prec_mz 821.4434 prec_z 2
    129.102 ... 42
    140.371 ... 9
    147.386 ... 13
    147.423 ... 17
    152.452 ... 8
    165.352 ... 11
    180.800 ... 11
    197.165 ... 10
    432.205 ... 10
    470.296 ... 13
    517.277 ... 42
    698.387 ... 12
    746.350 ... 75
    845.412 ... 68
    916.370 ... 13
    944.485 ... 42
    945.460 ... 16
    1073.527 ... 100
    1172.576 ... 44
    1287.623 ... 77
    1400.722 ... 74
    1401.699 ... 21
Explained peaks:
ion	m/z
b4	470.296
y5	517.277
y8	746.350
y9	845.412
y10	944.485
y11	1073.527
y12	1172.576
y13	1287.623
y14	1400.722
Match: KIIDVEVVGGDSAPSR, near certain, 99%
Modified residues: none
Mass error: -0.7 ppm
Explained intensity: 73%
From protein: Uncharacterized protein LOC113498982 isoform X1 (LOC113498982, A0A7E5W497)

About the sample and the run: Species listed for the study: Spodoptera frugiperda and Trichoplusia ni. Sample details: strain: High Five; material: cells; extract: tryptic peptides, high pH reversed-phase prefractionated; method: MaxQuant Andromeda peak list, HCD FTMS. The peptides result from digestion with trypsin. Fragments with a clear isotope pattern were recalculated as singly charged ions.